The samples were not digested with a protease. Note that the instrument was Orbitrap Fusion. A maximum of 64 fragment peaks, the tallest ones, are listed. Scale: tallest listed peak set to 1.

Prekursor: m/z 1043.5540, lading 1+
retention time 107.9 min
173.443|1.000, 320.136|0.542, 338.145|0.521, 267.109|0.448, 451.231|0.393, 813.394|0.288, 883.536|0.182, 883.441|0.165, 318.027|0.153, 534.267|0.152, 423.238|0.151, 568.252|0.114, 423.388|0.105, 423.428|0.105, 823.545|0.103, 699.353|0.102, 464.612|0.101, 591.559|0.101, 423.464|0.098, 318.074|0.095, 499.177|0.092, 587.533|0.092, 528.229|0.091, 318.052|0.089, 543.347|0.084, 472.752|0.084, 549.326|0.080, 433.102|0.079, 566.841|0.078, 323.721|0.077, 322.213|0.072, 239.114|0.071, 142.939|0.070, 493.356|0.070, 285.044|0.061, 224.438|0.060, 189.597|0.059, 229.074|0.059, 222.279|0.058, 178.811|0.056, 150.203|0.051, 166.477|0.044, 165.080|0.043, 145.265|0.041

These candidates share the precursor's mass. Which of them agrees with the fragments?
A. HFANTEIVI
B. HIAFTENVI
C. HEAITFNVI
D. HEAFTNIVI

(C)
b and y ion matches: 1 for A, 2 for B, 5 for C and 3 for D.

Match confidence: very high, 98%
Annotated peaks:
b2: 267.109
b3: 338.145
b4: 451.231
b6: 699.353
b7: 813.394
b5-H2O: 534.267
a2: 239.114
a4: 423.238